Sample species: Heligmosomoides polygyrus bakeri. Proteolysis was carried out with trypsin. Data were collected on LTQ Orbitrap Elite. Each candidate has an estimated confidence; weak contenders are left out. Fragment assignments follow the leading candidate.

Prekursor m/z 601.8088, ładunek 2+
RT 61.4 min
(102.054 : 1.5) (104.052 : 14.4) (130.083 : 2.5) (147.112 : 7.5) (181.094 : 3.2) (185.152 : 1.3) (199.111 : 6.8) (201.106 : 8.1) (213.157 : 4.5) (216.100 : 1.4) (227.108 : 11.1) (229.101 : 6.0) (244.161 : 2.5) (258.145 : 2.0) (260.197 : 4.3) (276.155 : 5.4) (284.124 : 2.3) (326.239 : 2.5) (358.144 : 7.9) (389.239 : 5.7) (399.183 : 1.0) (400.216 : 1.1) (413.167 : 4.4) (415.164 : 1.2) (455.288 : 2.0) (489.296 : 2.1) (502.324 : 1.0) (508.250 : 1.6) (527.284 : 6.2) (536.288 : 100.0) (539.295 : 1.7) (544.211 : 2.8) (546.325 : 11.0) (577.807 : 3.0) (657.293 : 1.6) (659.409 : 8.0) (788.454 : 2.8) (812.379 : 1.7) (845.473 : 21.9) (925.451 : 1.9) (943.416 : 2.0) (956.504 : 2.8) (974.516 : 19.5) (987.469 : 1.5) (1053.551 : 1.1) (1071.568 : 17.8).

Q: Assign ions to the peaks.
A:
147.11: y1+
260.20: y2+
546.33: y5+
659.41: y6+
788.45: y7+
845.47: y8+
974.52: y9+
1071.57: y10+
536.29: y10++
229.10: b2+
358.14: b3+
415.16: b4+
544.21: b5+
657.29: b6+
943.42: b9+
956.50: y9-H2O+
1053.55: y10-H2O+
527.28: y10-H2O++
201.11: a2+
284.12: PEG internal
413.17: PEGE internal
102.05: imm E
104.05: imm M

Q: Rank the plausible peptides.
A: MPEGELGTQIK
Match probability: 0.99